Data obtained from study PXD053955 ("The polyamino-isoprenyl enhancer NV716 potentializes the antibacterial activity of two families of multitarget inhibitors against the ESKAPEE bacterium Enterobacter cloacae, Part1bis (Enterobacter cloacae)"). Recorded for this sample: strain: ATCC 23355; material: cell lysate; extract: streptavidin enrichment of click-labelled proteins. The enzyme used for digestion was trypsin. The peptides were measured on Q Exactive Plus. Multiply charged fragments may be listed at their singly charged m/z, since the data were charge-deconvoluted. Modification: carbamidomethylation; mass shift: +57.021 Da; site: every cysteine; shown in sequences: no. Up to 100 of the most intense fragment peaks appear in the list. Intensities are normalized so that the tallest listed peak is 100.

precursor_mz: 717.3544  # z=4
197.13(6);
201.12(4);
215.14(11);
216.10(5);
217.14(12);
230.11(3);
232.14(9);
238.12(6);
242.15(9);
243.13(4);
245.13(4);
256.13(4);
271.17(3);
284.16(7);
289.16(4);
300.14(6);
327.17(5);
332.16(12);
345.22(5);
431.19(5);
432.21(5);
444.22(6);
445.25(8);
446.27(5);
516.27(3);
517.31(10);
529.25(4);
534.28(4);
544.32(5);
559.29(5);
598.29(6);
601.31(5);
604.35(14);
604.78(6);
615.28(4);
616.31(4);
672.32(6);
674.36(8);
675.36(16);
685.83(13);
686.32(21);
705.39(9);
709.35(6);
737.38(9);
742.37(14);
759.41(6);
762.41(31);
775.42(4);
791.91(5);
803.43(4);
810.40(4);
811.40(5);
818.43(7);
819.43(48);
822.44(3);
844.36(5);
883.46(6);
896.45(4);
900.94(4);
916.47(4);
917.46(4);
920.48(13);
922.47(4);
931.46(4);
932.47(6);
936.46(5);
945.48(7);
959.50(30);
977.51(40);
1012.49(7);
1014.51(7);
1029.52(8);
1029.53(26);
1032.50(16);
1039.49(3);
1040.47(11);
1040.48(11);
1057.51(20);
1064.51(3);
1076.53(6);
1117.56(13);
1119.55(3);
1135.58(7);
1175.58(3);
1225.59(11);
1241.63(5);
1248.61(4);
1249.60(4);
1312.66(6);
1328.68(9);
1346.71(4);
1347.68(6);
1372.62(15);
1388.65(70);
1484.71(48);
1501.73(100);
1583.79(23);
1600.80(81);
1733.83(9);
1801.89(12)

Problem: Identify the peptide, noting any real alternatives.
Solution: QMTHEPHPVPAYIVMSAGTGGTSATIGR
Reliability: 99%

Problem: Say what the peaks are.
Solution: 232.14 [y2], 345.22 [y3], 446.27 [y4], 517.31 [y5], 604.35 [y6], 705.39 [y7], 762.41 [y8], 819.43 [y9], 920.48 [y10], 977.51 [y11], 1135.58 [y13], 431.19 [b7++], 1057.51 [b9], 529.25 [b9++], 1225.59 [b11], 1388.65 [b12], 1501.73 [b13], 1600.80 [b14], 959.50 [y11-H2O], 1117.56 [y13-H2O], 559.29 [y13-H2O++], 1248.61 [y14-H2O], 1249.60 [y14-NH3], 1347.68 [y15-H2O], 896.45 [y19-H2O++], 1039.49 [b9-H2O], 1040.47 [b9-NH3], 604.78 [b11-NH3++], 685.83 [b12-H2O++], 686.32 [b12-NH3++], 1484.71 [b13-NH3], 742.37 [b13-H2O++], 1583.79 [b14-NH3], 791.91 [b14-H2O++], 900.94 [b16-H2O++], 936.46 [b17-H2O++], 197.13 [int. PV], 215.14 [int. TI], 216.10 [int. SAG], 230.11 [int. AGT], 332.16 [int. PAY], 445.25 [int. PAYI], 675.36 [int. PAYIVM]